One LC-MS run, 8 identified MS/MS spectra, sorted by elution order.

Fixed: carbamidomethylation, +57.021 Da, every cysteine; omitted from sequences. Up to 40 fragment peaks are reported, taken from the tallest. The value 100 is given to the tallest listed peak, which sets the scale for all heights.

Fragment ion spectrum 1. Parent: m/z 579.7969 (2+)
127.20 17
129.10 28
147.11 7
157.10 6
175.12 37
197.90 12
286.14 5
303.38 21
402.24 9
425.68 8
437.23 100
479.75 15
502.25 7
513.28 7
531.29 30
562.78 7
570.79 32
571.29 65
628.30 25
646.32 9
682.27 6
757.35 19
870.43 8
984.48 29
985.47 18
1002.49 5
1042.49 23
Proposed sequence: VGEARDELNR
Probability: 0.99
Annotation: 175.12 -> y1, 402.24 -> y3, 531.29 -> y4, 646.32 -> y5, 437.23 -> y7^2, 1002.49 -> y8, 157.10 -> b2, 286.14 -> b3, 513.28 -> b5, 628.30 -> b6, 757.35 -> b7, 870.43 -> b8, 984.48 -> b9, 985.47 -> y8-NH3, 1042.49 -> y9-NH3, 129.10 -> a2, 570.79 -> prec-H2O^2, 571.29 -> prec-NH3^2

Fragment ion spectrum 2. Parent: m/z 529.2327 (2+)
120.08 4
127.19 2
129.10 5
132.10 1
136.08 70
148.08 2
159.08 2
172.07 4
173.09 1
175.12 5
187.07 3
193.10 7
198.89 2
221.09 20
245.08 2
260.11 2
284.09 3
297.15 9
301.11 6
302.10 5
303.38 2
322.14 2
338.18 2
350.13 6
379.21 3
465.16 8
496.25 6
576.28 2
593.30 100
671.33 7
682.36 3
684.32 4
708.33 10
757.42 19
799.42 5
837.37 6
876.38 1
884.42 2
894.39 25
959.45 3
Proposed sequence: YGEDPGTYR
Probability: 0.99
Annotation: 175.12 -> y1, 338.18 -> y2, 496.25 -> y4, 593.30 -> y5, 297.15 -> y5^2, 708.33 -> y6, 837.37 -> y7, 894.39 -> y8, 221.09 -> b2, 350.13 -> b3, 465.16 -> b4, 576.28 -> y5-NH3, 876.38 -> y8-H2O, 193.10 -> a2, 322.14 -> a3, 159.08 -> int GT, 187.07 -> int GE, 245.08 -> int ED, 284.09 -> int GED-H2O, 302.10 -> int GED, 136.08 -> Y immonium

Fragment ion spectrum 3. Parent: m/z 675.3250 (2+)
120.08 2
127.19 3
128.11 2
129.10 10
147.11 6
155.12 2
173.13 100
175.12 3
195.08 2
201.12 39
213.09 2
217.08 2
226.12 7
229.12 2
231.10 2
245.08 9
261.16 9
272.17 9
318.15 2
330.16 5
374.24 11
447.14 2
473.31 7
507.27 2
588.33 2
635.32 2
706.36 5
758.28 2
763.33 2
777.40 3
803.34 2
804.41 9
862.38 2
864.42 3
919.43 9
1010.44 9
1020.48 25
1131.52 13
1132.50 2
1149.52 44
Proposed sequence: TVETDESDVLNK
Probability: 0.99
Annotation: 147.11 -> y1, 261.16 -> y2, 374.24 -> y3, 473.31 -> y4, 588.33 -> y5, 804.41 -> y7, 919.43 -> y8, 1020.48 -> y9, 1149.52 -> y10, 201.12 -> b2, 330.16 -> b3, 129.10 -> y1-H2O, 1131.52 -> y10-H2O, 1132.50 -> y10-NH3, 173.13 -> a2, 213.09 -> int ET-H2O, 217.08 -> int TD, 229.12 -> int VE, 231.10 -> int ET, 245.08 -> int DE, 447.14 -> int DESD

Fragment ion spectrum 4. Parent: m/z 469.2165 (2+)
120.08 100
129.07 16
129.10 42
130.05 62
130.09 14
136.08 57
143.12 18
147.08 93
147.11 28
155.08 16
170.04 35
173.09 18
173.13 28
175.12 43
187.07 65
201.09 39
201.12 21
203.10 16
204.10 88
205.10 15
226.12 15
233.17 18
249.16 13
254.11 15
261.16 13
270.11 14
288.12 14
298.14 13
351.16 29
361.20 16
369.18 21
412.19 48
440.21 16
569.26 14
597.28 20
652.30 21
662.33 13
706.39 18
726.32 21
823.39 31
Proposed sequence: EAAESVFGQ
Probability: 0.98
Annotation: 147.08 -> y1, 204.10 -> y2, 351.16 -> y3, 201.09 -> b2, 129.07 -> y1-H2O, 130.05 -> y1-NH3, 187.07 -> y2-NH3, 254.11 -> b3-H2O, 569.26 -> b6-H2O, 173.09 -> a2, 205.10 -> int FG, 270.11 -> int AES-H2O, 288.12 -> int AES, 120.08 -> F immonium

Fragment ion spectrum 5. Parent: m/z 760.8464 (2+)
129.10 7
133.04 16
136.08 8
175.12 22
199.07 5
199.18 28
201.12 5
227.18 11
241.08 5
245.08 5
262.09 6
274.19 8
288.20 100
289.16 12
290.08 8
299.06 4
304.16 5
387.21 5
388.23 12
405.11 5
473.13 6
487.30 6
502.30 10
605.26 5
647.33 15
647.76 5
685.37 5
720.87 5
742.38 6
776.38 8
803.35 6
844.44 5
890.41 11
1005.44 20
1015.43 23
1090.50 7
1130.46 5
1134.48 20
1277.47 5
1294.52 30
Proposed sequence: LICEDNECVVNR
Probability: 0.99
Annotation: 175.12 -> y1, 289.16 -> y2, 388.23 -> y3, 487.30 -> y4, 647.33 -> y5, 776.38 -> y6, 890.41 -> y7, 1005.44 -> y8, 1134.48 -> y9, 1294.52 -> y10, 647.76 -> y10^2, 227.18 -> b2, 387.21 -> b3, 199.18 -> a2, 245.08 -> int ED, 262.09 -> int CE-CO, 290.08 -> int CE, 405.11 -> int CED, 133.04 -> C(cam) immonium

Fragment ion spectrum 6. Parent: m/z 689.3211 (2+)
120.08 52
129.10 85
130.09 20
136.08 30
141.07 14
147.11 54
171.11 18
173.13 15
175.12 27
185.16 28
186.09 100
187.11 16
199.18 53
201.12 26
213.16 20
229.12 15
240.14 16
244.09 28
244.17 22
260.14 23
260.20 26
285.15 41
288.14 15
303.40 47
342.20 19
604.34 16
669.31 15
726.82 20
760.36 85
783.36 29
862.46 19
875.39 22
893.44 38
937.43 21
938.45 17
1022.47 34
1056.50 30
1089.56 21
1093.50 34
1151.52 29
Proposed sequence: ANVAFDPDQWSK
Probability: 0.90
Annotation: 147.11 -> y1, 760.36 -> y6, 875.39 -> y7, 1022.47 -> y8, 1093.50 -> y9, 186.09 -> b2, 285.15 -> b3, 129.10 -> y1-H2O, 130.09 -> y1-NH3, 120.08 -> F immonium

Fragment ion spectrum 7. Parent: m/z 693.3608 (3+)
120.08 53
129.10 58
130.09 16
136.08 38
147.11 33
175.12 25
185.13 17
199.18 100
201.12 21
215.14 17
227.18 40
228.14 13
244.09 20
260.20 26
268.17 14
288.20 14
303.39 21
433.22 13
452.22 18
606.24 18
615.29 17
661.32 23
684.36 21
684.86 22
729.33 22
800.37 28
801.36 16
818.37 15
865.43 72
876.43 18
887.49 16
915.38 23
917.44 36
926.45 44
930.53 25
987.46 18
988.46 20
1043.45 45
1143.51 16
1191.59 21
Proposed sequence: IITTGDKGTPTQPYTEDIK
Probability: 0.90
Annotation: 147.11 -> y1, 260.20 -> y2, 865.43 -> y7, 433.22 -> y7^2, 1191.59 -> y10, 926.45 -> y17^2, 227.18 -> b2, 887.49 -> b9, 129.10 -> y1-H2O, 130.09 -> y1-NH3, 917.44 -> y17-H2O^2, 199.18 -> a2, 215.14 -> int IT, 136.08 -> Y immonium

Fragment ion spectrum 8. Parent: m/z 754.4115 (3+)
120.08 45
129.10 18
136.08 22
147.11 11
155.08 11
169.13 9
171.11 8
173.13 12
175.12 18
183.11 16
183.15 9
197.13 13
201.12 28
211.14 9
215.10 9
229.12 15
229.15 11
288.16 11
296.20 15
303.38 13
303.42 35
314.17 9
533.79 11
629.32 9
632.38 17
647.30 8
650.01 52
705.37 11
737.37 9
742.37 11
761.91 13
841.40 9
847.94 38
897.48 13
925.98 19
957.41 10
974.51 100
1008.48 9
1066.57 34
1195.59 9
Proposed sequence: VTLPGVGDIVAELRPDELPDR
Probability: 0.99
Annotation: 175.12 -> y1, 629.32 -> y5, 841.40 -> y7, 705.37 -> y12^2, 761.91 -> y13^2, 847.94 -> y15^2, 925.98 -> y17^2, 974.51 -> y18^2, 650.01 -> y18^3, 201.12 -> b2, 183.11 -> b2-H2O, 296.20 -> b3-H2O, 173.13 -> a2, 155.08 -> int PG, 171.11 -> int VA, 183.15 -> int LP-CO, 211.14 -> int LP, 229.12 -> int DI, 314.17 -> int AEL

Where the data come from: Digestion of the proteins employed trypsin. MS/MS fragmentation: HCD.